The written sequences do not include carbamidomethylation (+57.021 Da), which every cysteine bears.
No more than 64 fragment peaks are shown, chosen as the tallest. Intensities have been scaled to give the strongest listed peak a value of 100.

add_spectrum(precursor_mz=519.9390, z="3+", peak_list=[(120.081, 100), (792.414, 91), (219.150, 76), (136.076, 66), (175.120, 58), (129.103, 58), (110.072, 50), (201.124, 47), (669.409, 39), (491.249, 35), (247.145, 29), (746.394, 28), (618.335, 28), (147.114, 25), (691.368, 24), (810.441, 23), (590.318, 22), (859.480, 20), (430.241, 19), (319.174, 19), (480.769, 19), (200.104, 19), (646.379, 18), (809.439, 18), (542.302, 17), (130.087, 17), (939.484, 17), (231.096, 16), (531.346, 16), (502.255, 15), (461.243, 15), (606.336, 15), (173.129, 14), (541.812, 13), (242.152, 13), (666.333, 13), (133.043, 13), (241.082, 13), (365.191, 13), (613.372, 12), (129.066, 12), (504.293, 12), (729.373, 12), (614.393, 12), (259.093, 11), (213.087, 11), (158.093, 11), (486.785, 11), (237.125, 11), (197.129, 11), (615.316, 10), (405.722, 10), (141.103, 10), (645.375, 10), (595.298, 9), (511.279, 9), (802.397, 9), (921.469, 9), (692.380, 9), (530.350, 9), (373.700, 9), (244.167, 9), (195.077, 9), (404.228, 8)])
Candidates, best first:
1) EEAQQLLQNGKSGR 0.99
Theoretical neutral mass: 1556.7907 Da | Precursor mass error: +2.9 ppm | Matched intensity: 23% | Bonds covered: 8 of 13 | Species: Homo sapiens | Residues the ladder does not order: A3-Q5, G10-K11, S12-G13
Peak annotations: 175.120 (y1), 319.174 (y3), 504.293 (y5), 618.335 (y6), 746.394 (y7), 373.700 (y7²⁺), 859.480 (y8), 430.241 (y8²⁺), 486.785 (y9²⁺), 259.093 (b2), 158.093 (y1-NH3), 729.373 (y7-NH3), 365.191 (y7-NH3²⁺), 541.812 (y10-H2O²⁺), 542.302 (y10-NH3²⁺), 606.336 (y11-NH3²⁺), 241.082 (b2-H2O), 231.096 (a2)

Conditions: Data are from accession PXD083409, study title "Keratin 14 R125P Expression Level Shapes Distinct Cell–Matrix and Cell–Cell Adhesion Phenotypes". The origin of the sample is Homo sapiens. Experimental condition: material: integrin adhesion complexes from keratinocytes; time: 72 h culture; extract: DTBP-crosslinked integrin adhesion complex isolation, in-gel trypsin digestion. Enzymatic digestion was performed using trypsin. Measured on Q Exactive HF.